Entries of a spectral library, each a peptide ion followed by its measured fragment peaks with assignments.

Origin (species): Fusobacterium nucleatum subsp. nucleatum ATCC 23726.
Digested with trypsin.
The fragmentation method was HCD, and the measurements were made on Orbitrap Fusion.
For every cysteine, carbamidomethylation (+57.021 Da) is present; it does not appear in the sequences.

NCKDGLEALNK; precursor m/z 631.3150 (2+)
115.050 6
129.102 100 y1-H2O
130.086 19 y1-NH3
132.076 71
133.043 9 C(cam) immonium
147.113 41 y1
171.113 6 internal GL
173.437 10
198.124 7
208.108 14
209.093 11
226.119 38
230.060 7
243.143 11
244.130 34 y2-NH3
246.182 7
247.086 20 a2
258.054 11 b2-NH3
261.156 87 y2
271.124 7
272.111 8
275.082 46 b2
278.115 9
286.142 8 internal DGL
289.134 13 internal CK
323.136 8
341.131 8
357.213 8 y3-NH3
368.179 7
369.127 7
371.194 11 internal GLEA
374.241 26 y3
386.161 8
404.163 8 internal CKD
415.187 10 internal DGLE
445.279 33 y4
468.217 6
486.227 21
494.278 23 y9++
501.184 11 b4-NH3
518.207 18 b4
533.785 14
543.279 9
574.304 51 y10++
574.795 23
599.302 11
613.354 25
614.336 42
622.803 16 prec-NH3++
687.398 6 y6
688.320 9 b6
727.401 20 y7-NH3
744.427 42 y7
802.374 7
817.356 10 b7
841.439 9 y8-H2O
842.429 16 y8-NH3
843.417 8
859.455 77 y8
871.383 8
888.395 21 b8
970.526 9 y9-NH3
987.546 46 y9
1001.472 10 b9
Conf.: 99%

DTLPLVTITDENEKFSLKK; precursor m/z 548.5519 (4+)
171.076 9
171.150 8
173.427 54
173.465 40
175.119 13
183.149 52
187.144 70
189.087 35 a2
197.125 12
199.072 17 b2-H2O
201.124 11
211.145 57
213.160 29
215.138 14
217.083 30 b2
229.119 12
240.136 19
241.146 10
275.209 19 y2
310.213 23 internal PLV
312.157 33 b3-H2O
330.165 15 b3
393.256 23
427.219 25 b4
475.322 15 y4
489.240 84
540.307 11 b5
551.338 13
552.319 8
552.811 12 y9-H2O++
553.325 9
561.818 14 y9++
619.328 19 y10++
622.391 18 y5
639.378 9 b6
660.825 9
661.342 17 y11-NH3++
669.852 100 y11++
671.344 14
700.410 15
700.901 10
726.390 24 y12++
726.902 24
727.384 13
746.469 19
747.461 32
748.459 47
776.919 32 y13++
826.971 11
827.446 13
876.548 11
877.563 10
878.554 11
879.517 8 y7
993.569 10 y8
994.549 8
1005.593 10
1007.623 13
1064.509 11
1122.608 11 y9
1237.635 20 y10
1338.659 20
1339.713 16
1340.684 11
Conf.: 99%